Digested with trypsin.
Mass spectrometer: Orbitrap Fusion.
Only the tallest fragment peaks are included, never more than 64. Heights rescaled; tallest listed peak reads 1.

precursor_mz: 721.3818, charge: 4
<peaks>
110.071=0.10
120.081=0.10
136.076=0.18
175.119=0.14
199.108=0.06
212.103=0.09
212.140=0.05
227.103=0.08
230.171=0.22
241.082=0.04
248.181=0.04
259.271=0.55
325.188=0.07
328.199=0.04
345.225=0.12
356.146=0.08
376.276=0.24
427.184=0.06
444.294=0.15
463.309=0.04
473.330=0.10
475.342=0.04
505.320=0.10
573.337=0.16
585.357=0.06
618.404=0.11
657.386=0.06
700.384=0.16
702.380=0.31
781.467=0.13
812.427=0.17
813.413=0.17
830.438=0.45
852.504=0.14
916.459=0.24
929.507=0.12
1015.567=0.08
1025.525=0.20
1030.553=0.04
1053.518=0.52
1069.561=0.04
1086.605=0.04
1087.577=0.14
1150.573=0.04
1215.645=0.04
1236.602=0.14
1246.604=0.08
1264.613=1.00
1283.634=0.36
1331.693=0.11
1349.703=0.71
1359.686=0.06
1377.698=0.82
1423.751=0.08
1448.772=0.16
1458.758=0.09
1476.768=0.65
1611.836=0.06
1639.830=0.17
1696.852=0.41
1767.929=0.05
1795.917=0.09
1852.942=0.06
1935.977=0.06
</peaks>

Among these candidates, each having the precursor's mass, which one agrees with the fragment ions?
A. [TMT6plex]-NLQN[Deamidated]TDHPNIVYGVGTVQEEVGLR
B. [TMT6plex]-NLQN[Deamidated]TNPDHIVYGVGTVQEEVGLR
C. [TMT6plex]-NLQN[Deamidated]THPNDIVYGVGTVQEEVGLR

The answer is A. The b and y ions that match come to 21 for A, 18 for B and 18 for C.

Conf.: strong, 85%
Peak labels: b9 at 1264.613, b10 at 1377.698, a10 at 1349.703, b11 at 1476.768, b7 at 1053.518, y7 at 830.438, b13 at 1696.852, y6 at 702.380, b6 at 916.459, tag ion at 230.171, a7 at 1025.525, imm Y at 136.076, b12 at 1639.830, y7-H2O at 812.427, y7-NH3 at 813.413, y5 at 573.337, b4 at 700.384, a11 at 1448.772, y4 at 444.294, y10 at 1087.577, y1 at 175.119, y3 at 345.225, y8 at 929.507, imm H at 110.071, int. PN at 212.103, b14 at 1795.917, b11-H2O at 1458.758, b9-H2O at 1246.604, int. PNI at 325.188, b3 at 585.357, b16-H2O at 1935.977, b10-H2O at 1359.686, b15 at 1852.942, a12 at 1611.836, a14 at 1767.929, b8 at 1150.573, y9 at 1030.553, y3-NH3 at 328.199, y10-H2O at 1069.561